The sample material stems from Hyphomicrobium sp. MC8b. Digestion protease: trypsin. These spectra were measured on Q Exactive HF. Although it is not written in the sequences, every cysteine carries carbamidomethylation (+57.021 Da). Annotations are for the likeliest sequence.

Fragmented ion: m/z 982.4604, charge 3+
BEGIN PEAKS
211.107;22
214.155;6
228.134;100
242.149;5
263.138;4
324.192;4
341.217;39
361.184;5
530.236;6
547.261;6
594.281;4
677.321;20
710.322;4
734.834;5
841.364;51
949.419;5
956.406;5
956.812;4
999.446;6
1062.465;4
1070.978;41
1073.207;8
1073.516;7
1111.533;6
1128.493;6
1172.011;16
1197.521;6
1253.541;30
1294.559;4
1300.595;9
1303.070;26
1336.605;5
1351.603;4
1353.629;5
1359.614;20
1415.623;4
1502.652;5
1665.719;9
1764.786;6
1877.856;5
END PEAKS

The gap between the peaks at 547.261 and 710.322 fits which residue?
Taking the difference yields 163.061, in agreement with tyrosine (Y), residue mass 163.063.

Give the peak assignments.
361.184 y3, 547.261 y4, 710.322 y5, 841.364 y6, 1197.521 y9, 1353.629 y10, 677.321 y10++, 734.834 y11++, 949.419 y14++, 1070.978 y17++, 1128.493 y18++, 1172.011 y19++, 1253.541 y20++, 1303.070 y21++, 1359.614 y22++, 228.134 b2, 341.217 b3, 530.236 y4-NH3, 1336.605 y10-NH3, 1062.465 y17-NH3++, 1294.559 y21-NH3++, 211.107 b2-NH3, 324.192 b3-NH3, 214.155 internal QI-CO, 242.149 internal QI, 263.138 internal VY

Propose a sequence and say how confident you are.
VQIVYSDGSVWNEDRQIDMYWGER
Posterior probability: 0.99
Alternative assignments: none in contention

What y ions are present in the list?
y3, y4, y5, y6, y9, y10, y11, y14, y17, y18, y19, y20, y21 and y22.

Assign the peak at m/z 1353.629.
The annotation at m/z 1353.629 is y10, which stands for the last 10 residues (RQIDMYWGER), charge 1+.